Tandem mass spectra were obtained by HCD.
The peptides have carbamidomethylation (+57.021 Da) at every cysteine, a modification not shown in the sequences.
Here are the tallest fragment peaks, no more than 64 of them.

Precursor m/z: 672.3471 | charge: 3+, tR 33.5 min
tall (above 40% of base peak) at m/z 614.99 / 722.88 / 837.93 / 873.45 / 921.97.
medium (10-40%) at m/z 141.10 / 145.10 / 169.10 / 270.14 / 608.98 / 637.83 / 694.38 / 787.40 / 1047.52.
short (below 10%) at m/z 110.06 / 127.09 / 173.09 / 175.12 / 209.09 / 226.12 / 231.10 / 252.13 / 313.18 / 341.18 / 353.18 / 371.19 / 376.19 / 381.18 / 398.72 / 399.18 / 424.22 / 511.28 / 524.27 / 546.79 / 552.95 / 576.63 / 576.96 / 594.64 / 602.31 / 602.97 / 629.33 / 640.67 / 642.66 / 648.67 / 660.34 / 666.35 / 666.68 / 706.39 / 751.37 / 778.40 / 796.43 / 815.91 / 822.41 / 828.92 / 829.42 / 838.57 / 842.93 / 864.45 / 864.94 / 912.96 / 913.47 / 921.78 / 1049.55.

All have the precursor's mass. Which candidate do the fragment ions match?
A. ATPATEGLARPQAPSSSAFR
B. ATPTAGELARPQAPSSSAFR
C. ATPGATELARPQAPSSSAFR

Option A, ATPATEGLARPQAPSSSAFR.

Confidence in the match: almost certain, 99%
Assignments:
y1: 175.12
y7: 751.37
y7²⁺: 376.19
y8: 822.41
y10: 1047.52
y10²⁺: 524.27
y11²⁺: 602.31
y12²⁺: 637.83
y13²⁺: 694.38
y14²⁺: 722.88
y15²⁺: 787.40
y16²⁺: 837.93
y17²⁺: 873.45
y18²⁺: 921.97
y18³⁺: 614.99
b2: 173.09
b3: 270.14
b4: 341.18
y15-H2O²⁺: 778.40
y16-H2O²⁺: 828.92
y16-NH3²⁺: 829.42
y17-H2O²⁺: 864.45
y17-NH3²⁺: 864.94
y18-H2O²⁺: 912.96
y18-NH3²⁺: 913.47
b3-H2O: 252.13
b5-H2O: 424.22
a2: 145.10
a4: 313.18
parent-H2O³⁺: 666.35
parent-NH3³⁺: 666.68
int. PA-CO: 141.10
int. PA: 169.10
int. PQ: 226.12
int. TE: 231.10
int. TPAT: 371.19